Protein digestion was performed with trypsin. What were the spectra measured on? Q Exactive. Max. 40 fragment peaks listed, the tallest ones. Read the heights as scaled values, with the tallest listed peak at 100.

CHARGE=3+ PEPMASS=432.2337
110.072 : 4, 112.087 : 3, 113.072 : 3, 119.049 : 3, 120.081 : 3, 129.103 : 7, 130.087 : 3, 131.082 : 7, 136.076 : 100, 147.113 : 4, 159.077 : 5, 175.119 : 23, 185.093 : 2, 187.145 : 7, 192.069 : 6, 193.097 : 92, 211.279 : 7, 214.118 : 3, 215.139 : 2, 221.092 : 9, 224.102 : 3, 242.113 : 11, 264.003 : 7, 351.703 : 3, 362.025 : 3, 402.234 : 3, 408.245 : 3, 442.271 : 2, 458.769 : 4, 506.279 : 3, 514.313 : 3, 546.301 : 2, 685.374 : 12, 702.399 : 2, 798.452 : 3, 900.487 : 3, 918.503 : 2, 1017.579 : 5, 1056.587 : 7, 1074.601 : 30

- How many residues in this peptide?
  Residue count: 12.

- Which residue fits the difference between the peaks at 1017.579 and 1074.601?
  Subtraction gives 57.022, which matches the residue mass of glycine (G) (57.021).

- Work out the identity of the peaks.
  y1 (175.119), y6 (702.399), y6²⁺ (351.703), y7²⁺ (408.245), y8²⁺ (458.769), y9 (1017.579), y10 (1074.601), b2 (221.092), y4-NH3 (514.313), y6-NH3 (685.374), y7-NH3 (798.452), y10-H2O (1056.587), a2 (193.097), int. GT-CO (131.082), int. GT (159.077), int. TL-CO (187.145), int. TL (215.139), immonium R-NH3 (112.087), immonium Y (136.076)

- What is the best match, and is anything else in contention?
  GYGTTLGNSLRR [firm, 99%]

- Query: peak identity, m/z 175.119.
  The annotation at m/z 175.119 is y1, which stands for the last residue (R), charge 1+.

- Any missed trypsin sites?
  Cleavage did not occur after R11; the total is 1.